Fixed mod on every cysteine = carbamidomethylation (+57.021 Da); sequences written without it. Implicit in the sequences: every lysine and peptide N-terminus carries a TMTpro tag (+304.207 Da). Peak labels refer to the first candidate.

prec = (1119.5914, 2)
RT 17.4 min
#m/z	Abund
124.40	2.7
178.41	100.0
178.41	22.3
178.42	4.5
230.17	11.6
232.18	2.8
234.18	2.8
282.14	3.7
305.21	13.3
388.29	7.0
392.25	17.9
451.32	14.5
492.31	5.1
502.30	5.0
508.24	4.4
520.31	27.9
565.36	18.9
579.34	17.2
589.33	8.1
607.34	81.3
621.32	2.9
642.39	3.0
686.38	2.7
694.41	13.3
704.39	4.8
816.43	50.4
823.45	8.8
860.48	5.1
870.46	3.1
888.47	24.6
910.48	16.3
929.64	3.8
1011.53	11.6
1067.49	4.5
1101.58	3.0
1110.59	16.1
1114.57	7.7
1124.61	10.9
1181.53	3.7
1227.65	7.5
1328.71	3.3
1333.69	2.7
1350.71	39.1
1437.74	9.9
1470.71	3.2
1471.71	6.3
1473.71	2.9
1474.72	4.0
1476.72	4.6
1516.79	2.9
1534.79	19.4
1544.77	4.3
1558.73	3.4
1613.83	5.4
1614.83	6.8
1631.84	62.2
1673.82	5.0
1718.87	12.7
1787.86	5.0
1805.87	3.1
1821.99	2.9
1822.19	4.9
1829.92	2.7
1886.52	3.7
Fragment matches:
m/z 451.32: y1
m/z 565.36: y2
m/z 694.41: y3
m/z 823.45: y4
m/z 910.48: y5
m/z 1011.53: y6
m/z 1124.61: y7
m/z 1350.71: y9
m/z 1437.74: y10
m/z 1534.79: y11
m/z 1631.84: y12
m/z 816.43: y12 2+
m/z 1718.87: y13
m/z 392.25: b1
m/z 520.31: b2
m/z 607.34: b3
m/z 704.39: b4
m/z 888.47: b6
m/z 1114.57: b8
m/z 1227.65: b9
m/z 1328.71: b10
m/z 1544.77: b12
m/z 1673.82: b13
m/z 1787.86: b14
m/z 1333.69: y9-NH3
m/z 1516.79: y11-H2O
m/z 1613.83: y12-H2O
m/z 1614.83: y12-NH3
m/z 1829.92: y14-NH3
m/z 502.30: b2-H2O
m/z 589.33: b3-H2O
m/z 686.38: b4-H2O
m/z 870.46: b6-H2O
m/z 492.31: a2
m/z 579.34: a3
m/z 860.48: a6
m/z 1110.59: precursor-H2O 2+
m/z 282.14: internal SPP
m/z 508.24: internal PPSPE
m/z 621.32: internal PPSPEL
m/z 305.21: cleaved tag
Suggested sequence: SQSPPSPELTSEENK
Match probability: 0.99
Molecular formula: C83[13C]14H158N20[15N]4O35; Error: +0.4 ppm; Explained intensity: 73%; Bonds covered: 13 of 14; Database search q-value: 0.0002; Protein match: Heat shock protein 105 kDa (HSPH1, Q92598); Protein positions: 552-566; Organism: Homo sapiens; Neutral mass: 2237.168 Da; Cleavage: one end was not made by the enzyme; Residues whose order the peaks leave open: P7-E8

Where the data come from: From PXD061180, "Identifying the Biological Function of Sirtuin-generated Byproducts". The sample under study is from Homo sapiens. The sample: strain: HCT116; material: cell lysate; extract: soluble fraction after 48-58 °C heat gradient; multiplexed treatments: water control, O-acetyl-ADP-ribose, ADP-ribose, nicotinamide, NAD, AMP (1 mM each). Enzyme: trypsin. MS instrument: Orbitrap Fusion Lumos | fragmentation: HCD.